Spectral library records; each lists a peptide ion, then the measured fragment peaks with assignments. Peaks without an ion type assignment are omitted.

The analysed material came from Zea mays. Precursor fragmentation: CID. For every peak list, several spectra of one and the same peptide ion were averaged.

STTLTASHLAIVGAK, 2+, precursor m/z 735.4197
mass=385.197, height=32 [b4-H2O]
mass=534.297, height=24 [y11^2]
mass=581.845, height=21 [y12-H2O^2]
mass=582.345, height=28 [y12-NH3^2]
mass=590.844, height=51 [y12^2]
mass=641.374, height=68 [y13^2]
mass=644.319, height=19 [b7-H2O]
mass=671.437, height=65 [y7]
mass=726.408, height=62 [prec-H2O^2]
mass=808.492, height=73 [y8]
mass=895.520, height=73 [y9]
mass=896.537, height=49 [y9+i]
mass=966.564, height=100 [y10]
mass=983.500, height=33 [b10]
mass=1067.615, height=56 [y11]
mass=1096.587, height=40 [b11]
Conf.: 99%

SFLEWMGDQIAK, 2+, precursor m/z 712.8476
mass=207.109, height=16 [a2]
mass=235.103, height=26 [b2]
mass=348.187, height=35 [b3]
mass=449.235, height=9 [a4]
mass=459.284, height=13 [y4]
mass=477.225, height=32 [b4]
mass=574.312, height=15 [y5]
mass=595.786, height=12 [y10^2]
mass=631.331, height=81 [y6]
mass=635.312, height=14 [a5]
mass=663.302, height=18 [b5]
mass=762.372, height=97 [y7]
mass=794.343, height=11 [b6]
mass=948.447, height=100 [y8]
mass=1059.473, height=16 [y9-H2O]
mass=1077.491, height=64 [y9]
mass=1190.577, height=23 [y10]
Conf.: 99%

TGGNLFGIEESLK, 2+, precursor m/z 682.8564
mass=285.150, height=13 [int GNL]
mass=330.133, height=19 [b4]
mass=425.207, height=14 [b5-H2O]
mass=426.190, height=28 [b5-NH3]
mass=443.213, height=30 [b5]
mass=458.261, height=14 [y4-H2O]
mass=476.261, height=24 [y4]
mass=605.304, height=35 [y5]
mass=674.327, height=21 [prec-NH3^2]
mass=718.390, height=11 [y6]
mass=775.411, height=100 [y7]
mass=922.474, height=97 [y8]
mass=1035.546, height=17 [y9]
Conf.: 99%